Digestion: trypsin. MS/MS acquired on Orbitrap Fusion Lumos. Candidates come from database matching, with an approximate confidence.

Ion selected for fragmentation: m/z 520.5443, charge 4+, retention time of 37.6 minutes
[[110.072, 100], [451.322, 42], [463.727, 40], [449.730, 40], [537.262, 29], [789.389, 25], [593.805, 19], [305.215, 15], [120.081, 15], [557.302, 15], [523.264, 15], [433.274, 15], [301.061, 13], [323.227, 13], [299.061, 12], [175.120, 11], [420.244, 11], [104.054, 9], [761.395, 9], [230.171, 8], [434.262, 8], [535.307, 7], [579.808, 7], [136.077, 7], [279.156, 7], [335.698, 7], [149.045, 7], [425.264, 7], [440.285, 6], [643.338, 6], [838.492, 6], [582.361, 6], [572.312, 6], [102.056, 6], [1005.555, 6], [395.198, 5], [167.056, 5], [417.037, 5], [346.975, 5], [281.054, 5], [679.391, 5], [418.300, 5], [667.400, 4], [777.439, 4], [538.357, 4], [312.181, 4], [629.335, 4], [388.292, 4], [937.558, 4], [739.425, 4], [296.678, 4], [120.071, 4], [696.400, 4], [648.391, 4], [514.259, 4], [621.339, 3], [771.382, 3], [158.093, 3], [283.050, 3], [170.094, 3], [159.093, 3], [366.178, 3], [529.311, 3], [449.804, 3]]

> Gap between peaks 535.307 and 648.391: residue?
For a gap of 113.084, the match is leucine or isoleucine (L/I), with residue mass 113.084.

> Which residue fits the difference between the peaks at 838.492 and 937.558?
gap=99.066; residue=valine (V); residue mass=99.068

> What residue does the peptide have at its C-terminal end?
Arginine, R.

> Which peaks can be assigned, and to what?
110.072 is imm(H); 305.215 is tag ion; 175.120 is y1; 434.262 is b1; 535.307 is b2; 425.264 is y3; 838.492 is y8; 102.056 is imm(E); 1005.555 is b6; 777.439 is b4; 538.357 is y4; 312.181 is y2; 937.558 is y9; 739.425 is y7; 648.391 is b3; 621.339 is b8 2+; 158.093 is y1-NH3; 366.178 is int VEH; 529.311 is y10-NH3 2+

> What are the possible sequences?
* (+304.21)-ETLEVEHVVGSGILHR (0.99)